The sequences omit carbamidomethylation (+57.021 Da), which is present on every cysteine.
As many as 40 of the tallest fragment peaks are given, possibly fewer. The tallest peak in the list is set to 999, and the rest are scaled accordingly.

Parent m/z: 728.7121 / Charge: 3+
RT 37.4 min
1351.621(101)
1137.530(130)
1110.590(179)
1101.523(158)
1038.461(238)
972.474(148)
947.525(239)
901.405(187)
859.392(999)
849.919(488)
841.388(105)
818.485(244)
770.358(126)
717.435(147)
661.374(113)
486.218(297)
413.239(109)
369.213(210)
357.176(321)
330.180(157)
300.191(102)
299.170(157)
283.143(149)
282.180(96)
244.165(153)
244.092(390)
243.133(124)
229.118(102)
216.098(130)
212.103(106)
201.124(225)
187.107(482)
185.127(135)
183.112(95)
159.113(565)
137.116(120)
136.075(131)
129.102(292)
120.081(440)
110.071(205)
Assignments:
m/z 110.07: Imm-H
m/z 159.11: a2
m/z 185.13: y1
m/z 187.11: b2
m/z 282.18: b3-H2O
m/z 300.19: b3
m/z 369.21: b4-H2O
m/z 413.24: y3
m/z 661.37: internal PNK[Label:13C(6)15N(2)]DVV
m/z 770.36: y6
m/z 849.92: y14++
m/z 901.41: y7
m/z 1038.46: y8
m/z 1137.53: y9
m/z 1351.62: y11
Candidates:
* SVLSVPNK[Label:13C(6)15N(2)]DVVHMQNDVER[Label:13C(6)15N(4)] (0.99)
Modifications: a heavy SILAC label on K8 and a heavy SILAC label on R19
Formula: C79[13C]12H152N22[15N]6O31S
Monoisotopic mass: 2183.1124 Da
Mass error: +1.0 ppm
Share of listed intensity explained: 37%
Cleavages seen: 10 of 18
Residues whose order the peaks leave open: S1-V2, S4-V5, P6-K8, D9-V10, Q14-D16, V17-E18

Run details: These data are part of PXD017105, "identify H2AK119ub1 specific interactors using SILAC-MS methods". The sample under study is from Homo sapiens. Sample details: strain: HEK293T; material: nuclear extract pull-down; extract: mononucleosome pull-down, in-gel digest; bait: H2AK119ub1 mononucleosome and unmodified H2A mononucleosome mixed. Proteins were digested with trypsin. Peptides were fragmented with HCD and the spectra were recorded on Q Exactive.